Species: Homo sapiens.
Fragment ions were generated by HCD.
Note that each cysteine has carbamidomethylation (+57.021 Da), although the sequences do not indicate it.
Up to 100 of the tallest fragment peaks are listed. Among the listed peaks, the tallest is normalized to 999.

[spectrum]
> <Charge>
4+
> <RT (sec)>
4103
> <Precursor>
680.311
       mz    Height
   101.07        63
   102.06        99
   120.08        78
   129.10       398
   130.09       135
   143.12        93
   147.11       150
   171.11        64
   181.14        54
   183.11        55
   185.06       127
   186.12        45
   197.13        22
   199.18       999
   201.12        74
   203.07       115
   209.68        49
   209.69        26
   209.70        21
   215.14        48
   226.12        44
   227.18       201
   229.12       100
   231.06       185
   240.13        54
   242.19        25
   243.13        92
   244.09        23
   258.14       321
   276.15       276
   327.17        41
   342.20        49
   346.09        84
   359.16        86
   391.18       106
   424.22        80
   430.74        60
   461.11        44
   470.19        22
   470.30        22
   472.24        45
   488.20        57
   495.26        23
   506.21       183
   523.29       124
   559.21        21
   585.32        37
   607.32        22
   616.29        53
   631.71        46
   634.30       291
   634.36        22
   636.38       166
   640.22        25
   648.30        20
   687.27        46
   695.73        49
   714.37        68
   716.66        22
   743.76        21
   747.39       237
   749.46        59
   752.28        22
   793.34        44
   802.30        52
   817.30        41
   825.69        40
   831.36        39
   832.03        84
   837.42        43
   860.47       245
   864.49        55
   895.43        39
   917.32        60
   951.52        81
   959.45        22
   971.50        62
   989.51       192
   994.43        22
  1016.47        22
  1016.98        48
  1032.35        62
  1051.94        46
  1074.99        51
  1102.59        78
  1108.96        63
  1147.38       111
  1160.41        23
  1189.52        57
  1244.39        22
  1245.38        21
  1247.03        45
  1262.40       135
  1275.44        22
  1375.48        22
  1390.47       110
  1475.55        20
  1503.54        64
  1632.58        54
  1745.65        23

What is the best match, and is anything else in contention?
LLDDDDNEDRGDDQLELIKDDEK
Posterior probability: 0.99

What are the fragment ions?
199.18  a2
129.10  y1-H2O
258.14  y2-H2O
634.30  y5
276.15  y2
860.47  y7
747.39  y6
227.18  b2
989.51  y8
231.06  int(DD)
506.21  y4
147.11  y1
130.09  y1-NH3
203.07  int(DD-CO)
391.18  y3
229.12  int(LD)
102.06  imm. E
243.13  int(LE)
359.16  int(KDD)
346.09  int(DDD)
1102.59  y9
201.12  int(LD-CO)
101.07  imm. Q
971.50  y8-H2O
430.74  y7++
488.20  y4-H2O
616.29  y5-H2O
342.20  b3
1016.98  y17++ isotope
215.14  int(LE-CO)
472.24  int(IKDD)
461.11  int(DDDD)
837.42  y14++
831.36  y21+++
242.19  int(IK)
244.09  int(NE)
495.26  y8++
1016.47  y17++
470.30  int(LIKD)
959.45  y16++
607.32  y10-NH3++